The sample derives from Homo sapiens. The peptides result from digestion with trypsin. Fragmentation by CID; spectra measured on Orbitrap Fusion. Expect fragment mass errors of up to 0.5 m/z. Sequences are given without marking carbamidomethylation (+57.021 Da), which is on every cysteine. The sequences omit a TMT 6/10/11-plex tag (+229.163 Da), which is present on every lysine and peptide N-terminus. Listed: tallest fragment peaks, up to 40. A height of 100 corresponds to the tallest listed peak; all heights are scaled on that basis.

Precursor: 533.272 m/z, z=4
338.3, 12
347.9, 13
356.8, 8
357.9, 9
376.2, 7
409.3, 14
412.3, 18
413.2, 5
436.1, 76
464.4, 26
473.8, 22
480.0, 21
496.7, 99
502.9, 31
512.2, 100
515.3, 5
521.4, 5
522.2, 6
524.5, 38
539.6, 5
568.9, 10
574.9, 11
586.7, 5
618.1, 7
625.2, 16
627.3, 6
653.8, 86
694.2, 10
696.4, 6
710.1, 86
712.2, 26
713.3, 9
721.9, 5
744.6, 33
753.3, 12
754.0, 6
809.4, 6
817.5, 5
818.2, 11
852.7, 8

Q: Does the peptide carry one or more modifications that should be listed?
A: No, none.

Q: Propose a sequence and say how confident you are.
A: HEMPPHIYAISESAYR
Estimated probability: 99%

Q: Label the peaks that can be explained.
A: 338.3 = y2, 356.8 = y6 2+, 409.3 = y3, 436.1 = b9 3+, 473.8 = b10 3+, 480.0 = b6 2+, 502.9 = b11 3+, 521.4 = y9-H2O 2+, 574.9 = b13 3+, 618.1 = b8 2+, 625.2 = y5, 627.3 = b3, 653.8 = b9 2+, 710.1 = b10 2+, 712.2 = y6, 713.3 = y6 iso1, 744.6 = b11-H2O 2+, 753.3 = b11 2+, 818.2 = y14 2+ or b12 2+, 852.7 = b13-H2O 2+